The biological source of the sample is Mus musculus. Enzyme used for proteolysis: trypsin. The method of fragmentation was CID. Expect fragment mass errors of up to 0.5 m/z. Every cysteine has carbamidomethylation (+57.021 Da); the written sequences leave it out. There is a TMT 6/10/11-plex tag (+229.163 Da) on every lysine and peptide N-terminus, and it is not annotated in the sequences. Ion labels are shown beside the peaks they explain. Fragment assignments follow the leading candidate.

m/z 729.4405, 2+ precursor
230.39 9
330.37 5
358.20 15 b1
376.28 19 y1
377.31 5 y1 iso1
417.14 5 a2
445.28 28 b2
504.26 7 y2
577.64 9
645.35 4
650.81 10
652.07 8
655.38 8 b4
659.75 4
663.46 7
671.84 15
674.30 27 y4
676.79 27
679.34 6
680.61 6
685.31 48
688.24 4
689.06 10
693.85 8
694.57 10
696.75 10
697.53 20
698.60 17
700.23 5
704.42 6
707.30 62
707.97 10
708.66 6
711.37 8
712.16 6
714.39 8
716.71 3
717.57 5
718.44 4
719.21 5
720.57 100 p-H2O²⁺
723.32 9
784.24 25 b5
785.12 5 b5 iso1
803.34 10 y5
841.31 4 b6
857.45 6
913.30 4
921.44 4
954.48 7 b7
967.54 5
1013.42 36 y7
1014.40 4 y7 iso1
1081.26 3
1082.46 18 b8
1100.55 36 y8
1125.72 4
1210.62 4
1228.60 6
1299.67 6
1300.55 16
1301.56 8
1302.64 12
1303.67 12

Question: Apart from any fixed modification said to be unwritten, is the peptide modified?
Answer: Modifications to report: none.

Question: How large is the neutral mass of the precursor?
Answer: 1456.866 Da = 2 × (m/z − 1.00728).

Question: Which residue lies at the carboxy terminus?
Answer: K, that is, lysine.

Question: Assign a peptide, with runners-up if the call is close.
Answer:
1. QSPLEGLQK - 99%

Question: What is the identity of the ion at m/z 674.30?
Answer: The peak at m/z 674.30 belongs to y4, i.e. the last 4 residues (GLQK), charge 1+.

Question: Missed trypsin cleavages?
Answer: None were missed.

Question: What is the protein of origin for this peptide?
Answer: Cell death regulator Aven (Aven, Q9D9K3), residues 242 to 250.

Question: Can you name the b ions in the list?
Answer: b1, b2, b4, b5, b6, b7 and b8.